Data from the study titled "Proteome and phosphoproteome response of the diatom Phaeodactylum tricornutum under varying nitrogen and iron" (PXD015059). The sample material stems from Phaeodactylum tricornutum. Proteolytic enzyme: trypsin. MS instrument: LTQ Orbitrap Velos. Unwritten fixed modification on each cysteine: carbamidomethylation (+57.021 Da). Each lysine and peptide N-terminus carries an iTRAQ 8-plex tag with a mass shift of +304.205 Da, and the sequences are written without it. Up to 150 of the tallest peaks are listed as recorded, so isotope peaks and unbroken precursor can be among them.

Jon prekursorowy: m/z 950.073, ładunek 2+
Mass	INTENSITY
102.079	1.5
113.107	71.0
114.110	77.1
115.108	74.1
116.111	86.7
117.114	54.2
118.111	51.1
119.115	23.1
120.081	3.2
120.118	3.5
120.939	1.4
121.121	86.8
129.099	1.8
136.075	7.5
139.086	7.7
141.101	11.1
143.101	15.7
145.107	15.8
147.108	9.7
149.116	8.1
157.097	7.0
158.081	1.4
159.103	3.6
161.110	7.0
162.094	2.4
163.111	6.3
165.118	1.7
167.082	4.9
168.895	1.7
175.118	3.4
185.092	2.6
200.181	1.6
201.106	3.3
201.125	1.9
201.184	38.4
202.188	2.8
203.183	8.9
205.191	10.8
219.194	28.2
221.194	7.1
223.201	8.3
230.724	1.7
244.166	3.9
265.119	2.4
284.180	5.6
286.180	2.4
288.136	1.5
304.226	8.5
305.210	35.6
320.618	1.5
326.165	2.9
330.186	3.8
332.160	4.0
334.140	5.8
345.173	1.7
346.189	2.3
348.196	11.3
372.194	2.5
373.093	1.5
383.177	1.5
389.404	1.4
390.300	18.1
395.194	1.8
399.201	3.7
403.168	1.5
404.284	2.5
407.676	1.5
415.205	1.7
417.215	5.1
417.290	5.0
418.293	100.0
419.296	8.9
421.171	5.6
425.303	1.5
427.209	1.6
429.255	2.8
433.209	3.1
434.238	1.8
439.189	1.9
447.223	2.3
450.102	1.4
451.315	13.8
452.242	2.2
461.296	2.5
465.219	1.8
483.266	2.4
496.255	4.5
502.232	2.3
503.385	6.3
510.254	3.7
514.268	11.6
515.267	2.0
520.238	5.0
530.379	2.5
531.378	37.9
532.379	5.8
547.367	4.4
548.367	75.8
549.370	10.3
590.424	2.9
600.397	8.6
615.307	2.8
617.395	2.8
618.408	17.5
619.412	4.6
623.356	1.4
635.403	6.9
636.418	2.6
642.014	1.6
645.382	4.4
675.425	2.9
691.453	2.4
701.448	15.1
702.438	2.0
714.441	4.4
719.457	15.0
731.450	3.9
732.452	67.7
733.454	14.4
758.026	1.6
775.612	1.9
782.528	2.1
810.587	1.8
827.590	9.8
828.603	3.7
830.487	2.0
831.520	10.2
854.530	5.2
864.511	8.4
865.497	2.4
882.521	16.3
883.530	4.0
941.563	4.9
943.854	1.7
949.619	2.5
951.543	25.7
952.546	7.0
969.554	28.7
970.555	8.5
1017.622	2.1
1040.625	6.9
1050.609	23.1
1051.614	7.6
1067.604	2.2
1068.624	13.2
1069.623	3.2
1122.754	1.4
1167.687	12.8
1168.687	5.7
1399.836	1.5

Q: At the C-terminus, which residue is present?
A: K = lysine.

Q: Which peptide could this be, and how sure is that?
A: ILSTYSVVPSPK
How sure: 99%

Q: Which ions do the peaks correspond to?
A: 418.293: b1, 121.121: reporter, 116.111: reporter, 114.110: reporter, 548.367: y2, 115.108: reporter, 113.107: reporter, 732.452: y4, 117.114: reporter, 118.111: reporter, 531.378: b2, 305.210: whole tag, 969.554: b6, 1050.609: b7-H2O, 119.115: reporter, 390.300: a1, 618.408: b3, 882.521: b5, 701.448: b4-H2O, 719.457: b4, 733.454: y4 M+1, 451.315: y1, 1068.624: b7, 1167.687: b8, 549.370: y2 M+1, 831.520: y5, 419.296: b1 M+1, 600.397: b3-H2O, 970.555: b6 M+1, 864.511: b5-H2O, 1051.614: b7-H2O M+1, 136.075: imm. Y, 157.097: internal PS-CO, 1040.625: a7, 635.403: y3, 503.385: a2, 532.379: b2 M+1, 1168.687: b8 M+1, 854.530: a5, 167.082: internal PS-H2O, 941.563: precursor-NH3^2, 619.412: b3 M+1, 714.441: y4-H2O, 883.530: b5 M+1, 120.118: reporter, 1069.623: b7 M+1, 590.424: a3, 617.395: y3-H2O, 185.092: internal PS, 265.119: internal TY, 1017.622: y7